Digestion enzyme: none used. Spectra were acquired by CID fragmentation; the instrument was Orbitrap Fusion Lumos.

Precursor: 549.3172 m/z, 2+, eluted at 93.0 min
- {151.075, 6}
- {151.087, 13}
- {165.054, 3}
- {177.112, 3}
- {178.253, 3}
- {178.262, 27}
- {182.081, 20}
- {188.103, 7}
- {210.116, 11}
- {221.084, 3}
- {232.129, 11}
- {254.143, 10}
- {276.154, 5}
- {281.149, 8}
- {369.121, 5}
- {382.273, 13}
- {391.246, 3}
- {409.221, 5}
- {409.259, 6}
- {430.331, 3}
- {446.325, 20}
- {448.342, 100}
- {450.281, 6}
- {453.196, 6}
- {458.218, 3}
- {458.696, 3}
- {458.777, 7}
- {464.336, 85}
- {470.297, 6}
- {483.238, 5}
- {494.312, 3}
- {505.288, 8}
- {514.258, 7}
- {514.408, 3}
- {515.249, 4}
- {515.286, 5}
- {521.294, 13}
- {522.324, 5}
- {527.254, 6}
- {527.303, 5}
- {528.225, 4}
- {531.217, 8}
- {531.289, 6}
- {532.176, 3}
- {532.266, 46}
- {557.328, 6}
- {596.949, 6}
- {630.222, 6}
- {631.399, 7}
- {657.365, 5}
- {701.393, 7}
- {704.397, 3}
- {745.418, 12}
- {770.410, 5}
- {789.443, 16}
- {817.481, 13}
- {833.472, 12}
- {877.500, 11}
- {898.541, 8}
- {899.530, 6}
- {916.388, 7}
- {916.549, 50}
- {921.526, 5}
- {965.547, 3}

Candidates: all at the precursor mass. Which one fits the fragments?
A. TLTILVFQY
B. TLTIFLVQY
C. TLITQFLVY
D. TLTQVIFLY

The answer is C, TLITQFLVY.

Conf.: 99%
Peak identities:
m/z 182.081: y1+
m/z 281.149: y2+
m/z 557.328: b5+
m/z 704.397: b6+
m/z 770.410: y6+
m/z 817.481: b7+
m/z 898.541: b8-H2O+
m/z 899.530: b8-NH3+
m/z 916.549: b8+